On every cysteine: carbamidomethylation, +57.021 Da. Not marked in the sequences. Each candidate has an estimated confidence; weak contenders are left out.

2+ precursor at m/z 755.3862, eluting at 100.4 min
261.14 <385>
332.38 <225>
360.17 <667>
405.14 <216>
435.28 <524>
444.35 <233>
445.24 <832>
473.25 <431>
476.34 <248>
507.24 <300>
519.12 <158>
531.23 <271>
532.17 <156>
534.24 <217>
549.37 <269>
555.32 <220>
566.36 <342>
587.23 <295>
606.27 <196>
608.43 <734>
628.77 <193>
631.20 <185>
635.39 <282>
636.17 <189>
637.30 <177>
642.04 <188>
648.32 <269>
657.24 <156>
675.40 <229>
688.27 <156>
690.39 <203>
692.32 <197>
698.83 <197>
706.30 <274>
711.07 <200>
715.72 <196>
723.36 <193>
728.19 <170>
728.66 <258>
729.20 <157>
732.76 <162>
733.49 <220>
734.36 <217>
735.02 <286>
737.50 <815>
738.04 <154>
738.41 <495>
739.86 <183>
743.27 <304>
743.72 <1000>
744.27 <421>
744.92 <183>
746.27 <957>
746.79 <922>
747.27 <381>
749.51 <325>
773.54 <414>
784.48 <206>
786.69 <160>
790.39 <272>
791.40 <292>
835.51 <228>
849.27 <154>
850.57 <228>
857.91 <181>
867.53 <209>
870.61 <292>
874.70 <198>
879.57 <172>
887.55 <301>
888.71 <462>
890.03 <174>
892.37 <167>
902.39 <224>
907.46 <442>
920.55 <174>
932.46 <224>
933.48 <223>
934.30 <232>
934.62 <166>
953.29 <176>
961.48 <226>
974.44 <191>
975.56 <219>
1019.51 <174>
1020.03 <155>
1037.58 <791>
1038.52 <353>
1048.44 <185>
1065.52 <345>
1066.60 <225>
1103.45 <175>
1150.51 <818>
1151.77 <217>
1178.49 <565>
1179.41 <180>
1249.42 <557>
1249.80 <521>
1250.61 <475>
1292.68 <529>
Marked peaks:
y4	445.24
y5 +Y	608.43
y6 +E	737.50
y8 +NW	1037.58
y9 +I	1150.51
y10 +V	1249.42
y11^2 +M(+15.99)	698.83
b2 +LM(+15.99)	261.14
b3 +V	360.17
b4 +I	473.25
b5 +N	587.23
b6 +W	773.54
b7 +E	902.39
b8 +Y	1065.52
b9 +L	1178.49
b10 +N	1292.68
y8-H2O	1019.51
b8-NH3	1048.44
y3 or a3	332.38
precursor-H2O^2	746.27
y8 M+1	1038.52
b8 M+1	1066.60
b9 M+1	1179.41
Top candidate: LM(+15.99)VINWEYLNKA
P(correct): 99%
Chemical formula: C70H108N16O19S | Calculated monoisotopic mass: 1508.7697 Da | From protein: V-type proton ATPase subunit H (AB1Y20_004978, A0AB34J4X6) | Position in protein: 446-457 | Species: Prymnesium parvum | Neutral mass: 1508.758 Da | Order taken from the database: K11-A12

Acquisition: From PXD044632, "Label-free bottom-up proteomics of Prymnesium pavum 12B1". In terms of species, the sample is from Prymnesium parvum. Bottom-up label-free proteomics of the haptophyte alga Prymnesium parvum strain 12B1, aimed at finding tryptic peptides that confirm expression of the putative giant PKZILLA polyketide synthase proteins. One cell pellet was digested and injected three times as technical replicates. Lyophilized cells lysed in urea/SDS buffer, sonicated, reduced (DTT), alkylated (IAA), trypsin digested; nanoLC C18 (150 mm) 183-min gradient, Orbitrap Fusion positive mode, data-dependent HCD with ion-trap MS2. Enzyme: trypsin. MS instrument: Orbitrap Fusion | fragmentation: CID. Expect fragment mass errors of up to 0.5 m/z.